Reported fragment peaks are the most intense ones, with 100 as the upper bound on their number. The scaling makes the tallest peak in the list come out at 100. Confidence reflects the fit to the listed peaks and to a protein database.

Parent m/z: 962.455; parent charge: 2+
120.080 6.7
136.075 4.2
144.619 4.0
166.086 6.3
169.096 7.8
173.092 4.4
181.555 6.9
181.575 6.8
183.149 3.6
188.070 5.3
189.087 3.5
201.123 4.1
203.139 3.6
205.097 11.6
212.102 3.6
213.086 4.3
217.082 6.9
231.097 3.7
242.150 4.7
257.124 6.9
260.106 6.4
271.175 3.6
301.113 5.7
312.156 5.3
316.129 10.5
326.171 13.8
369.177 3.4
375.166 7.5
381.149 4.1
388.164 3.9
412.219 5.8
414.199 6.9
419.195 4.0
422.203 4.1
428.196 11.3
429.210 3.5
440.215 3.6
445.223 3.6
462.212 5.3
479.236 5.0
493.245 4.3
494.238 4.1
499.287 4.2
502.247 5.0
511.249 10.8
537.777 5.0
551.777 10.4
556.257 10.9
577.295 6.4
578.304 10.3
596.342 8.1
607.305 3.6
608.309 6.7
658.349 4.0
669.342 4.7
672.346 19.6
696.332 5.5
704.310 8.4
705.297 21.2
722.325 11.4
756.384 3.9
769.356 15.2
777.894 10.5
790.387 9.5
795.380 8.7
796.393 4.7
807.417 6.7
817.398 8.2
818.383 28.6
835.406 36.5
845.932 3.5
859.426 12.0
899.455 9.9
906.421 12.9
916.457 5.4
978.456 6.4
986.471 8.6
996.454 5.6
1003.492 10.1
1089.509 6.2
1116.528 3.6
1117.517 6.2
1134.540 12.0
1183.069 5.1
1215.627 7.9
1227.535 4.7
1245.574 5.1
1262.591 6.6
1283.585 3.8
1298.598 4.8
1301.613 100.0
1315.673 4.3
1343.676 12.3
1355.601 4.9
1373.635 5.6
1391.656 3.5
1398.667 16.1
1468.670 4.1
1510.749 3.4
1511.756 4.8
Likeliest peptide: QAAAHQDIPAMQQLSEW
Certainty: 0.99
PTMs: none; Molecular formula: C83H126N24O27S; Protein: Acyl-CoA dehydrogenase family member 11 (ACAD11, Q709F0); Protein positions: 188-204; Organism: Homo sapiens; Observed mass: 1922.895 Da; Residues whose order the peaks leave open: Q1-H5, P9-A10, Q13-E16
Fragment annotation:
y1 205.097
y2-18 316.129
int. DIP 326.171
int. HQD 381.149
int. MQQ 388.164
int. PAMQ 428.196
b5-17 462.212
b5 479.236
b10-18(2+) 493.245
int. HQDI 494.238
b10(2+) 502.247
int. PAMQQ 556.257
b6 607.305
int. PAMQQL 669.342
b7-18 704.310
b7-17 705.297
b7 722.325
y6 790.387
b8-18 817.398
b8-17 818.383
b8 835.406
b10-17 986.471
b10 1003.492
y9 1089.509
b11-18 1116.528
b11-17 1117.517
b11 1134.540
b12-17 1245.574
b12 1262.591
b13-17 1373.635
Probably co-isolated: RSANPQDHPVIQPNYLSTETDIEDF/3 at m/z 962.79, with y1 166.086, b7 769.356, b8 906.421, b11 1215.627, b12 1343.676

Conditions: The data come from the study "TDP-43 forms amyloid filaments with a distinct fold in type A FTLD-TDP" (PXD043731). The analysed material came from Homo sapiens. Digest: chymotrypsin. Recorded with HCD fragmentation (instrument: Orbitrap Eclipse).